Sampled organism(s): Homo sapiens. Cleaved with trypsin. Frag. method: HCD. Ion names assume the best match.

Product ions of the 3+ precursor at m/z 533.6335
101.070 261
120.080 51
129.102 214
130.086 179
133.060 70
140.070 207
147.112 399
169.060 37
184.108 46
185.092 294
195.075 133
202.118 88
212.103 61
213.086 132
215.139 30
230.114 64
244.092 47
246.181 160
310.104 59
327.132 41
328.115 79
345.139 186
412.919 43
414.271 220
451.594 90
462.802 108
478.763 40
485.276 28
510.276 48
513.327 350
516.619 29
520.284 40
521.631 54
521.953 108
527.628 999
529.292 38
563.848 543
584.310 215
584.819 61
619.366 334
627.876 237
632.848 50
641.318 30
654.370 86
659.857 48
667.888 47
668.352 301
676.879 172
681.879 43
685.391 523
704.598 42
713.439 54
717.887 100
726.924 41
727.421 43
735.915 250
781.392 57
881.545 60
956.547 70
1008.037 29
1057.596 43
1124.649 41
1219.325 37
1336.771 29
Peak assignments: [(147.112, "y1"), (246.181, "y2"), (414.271, "y4"), (462.802, "y8^2"), (513.327, "y9^2"), (563.848, "y10^2"), (627.876, "y11^2"), (685.391, "y12^2"), (735.915, "y13^2"), (230.114, "b2"), (345.139, "b3"), (529.292, "b9^2"), (129.102, "y1-18"), (130.086, "y1-17"), (619.366, "y11-17^2"), (676.879, "y12-17^2"), (212.103, "b2-18"), (213.086, "b2-17"), (327.132, "b3-18"), (328.115, "b3-17"), (520.284, "b9-18^2"), (584.310, "b10-18^2"), (668.352, "b12-18^2"), (717.887, "b13-18^2"), (101.070, "a1"), (202.118, "a2"), (527.628, "prec-18^3"), (215.139, "int. TL"), (244.092, "int. DQ")]
Assignment: QTDQTTLRIQPAVK (0.99)
PTMs: none
Mass error: -0.1 ppm
Bond coverage: 10 of 13
Protein: Immunoglobulin superfamily member 2 (CD101, Q93033)
Position in protein: 269-282
Taxon: Homo sapiens
Observed mass: 1597.879 Da
Order not shown by the fragments: L7-I9, P11-A12